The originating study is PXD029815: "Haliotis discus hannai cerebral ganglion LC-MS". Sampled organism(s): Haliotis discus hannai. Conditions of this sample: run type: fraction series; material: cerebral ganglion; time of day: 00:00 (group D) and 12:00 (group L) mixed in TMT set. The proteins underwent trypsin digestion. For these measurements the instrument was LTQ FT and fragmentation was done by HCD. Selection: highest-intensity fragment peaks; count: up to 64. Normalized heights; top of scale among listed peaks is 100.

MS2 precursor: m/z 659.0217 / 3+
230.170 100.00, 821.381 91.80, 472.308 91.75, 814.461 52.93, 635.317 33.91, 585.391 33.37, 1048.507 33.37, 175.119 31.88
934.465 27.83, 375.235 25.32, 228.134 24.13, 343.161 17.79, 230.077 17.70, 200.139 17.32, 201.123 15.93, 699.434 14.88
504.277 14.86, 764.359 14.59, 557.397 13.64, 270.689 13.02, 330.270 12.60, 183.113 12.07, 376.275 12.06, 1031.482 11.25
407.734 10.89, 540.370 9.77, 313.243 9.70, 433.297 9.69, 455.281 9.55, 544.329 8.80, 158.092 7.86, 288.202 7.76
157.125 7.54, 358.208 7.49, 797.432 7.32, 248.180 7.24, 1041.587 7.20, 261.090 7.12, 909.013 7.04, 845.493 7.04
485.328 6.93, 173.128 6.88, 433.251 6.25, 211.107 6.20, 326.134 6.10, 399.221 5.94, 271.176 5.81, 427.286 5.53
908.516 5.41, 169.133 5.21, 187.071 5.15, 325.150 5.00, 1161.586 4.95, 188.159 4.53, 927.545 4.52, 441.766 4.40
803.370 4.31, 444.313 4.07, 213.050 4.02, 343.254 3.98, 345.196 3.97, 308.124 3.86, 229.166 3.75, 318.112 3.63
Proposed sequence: K(+229.16)NLNDLNLGEMESLR
Estimated probability: 85%
Other candidates: (+229.16)-KNLNDLNLGEMESLR 10%
The site of the modification is ambiguous.
PTMs: a TMT 6/10/11-plex tag on K1
Monoisotopic mass: 1974.0407 Da
Precursor mass error: +1.3 ppm
Backbone bonds with an ion: 13 of 14
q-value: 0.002
Measured neutral mass: 1974.043 Da
Residues whose order the peaks leave open: K1-N2
Identified fragments for the leading candidate: 230.170 tag ion | 821.381 y7 | 472.308 b2 | 814.461 b5 | 635.317 y5 | 585.391 b3 | 1048.507 y9 | 175.119 y1 | 934.465 y8 | 375.235 y3 | 228.134 int(NL) | 343.161 int(LND) | 230.077 int(ND) | 200.139 int(NL-CO) | 201.123 int(SL) | 699.434 b4 | 504.277 y4 | 764.359 y6 | 557.397 a3 | 330.270 a1 | 183.113 int(SL-H2O) | 1031.482 y9-NH3 | 407.734 b5++ | 455.281 b2-NH3 | 158.092 y1-NH3 | 288.202 y2 | 358.208 y3-NH3 | 797.432 b5-NH3 | 1041.587 b7 | 261.090 int(EM) | 173.128 int(SL-CO) | 399.221 b5-NH3++ | 271.176 y2-NH3 | 187.071 int(GE) | 1161.586 y10 | 927.545 b6 | 803.370 y7-H2O | 444.313 a2 | 318.112 int(GEM)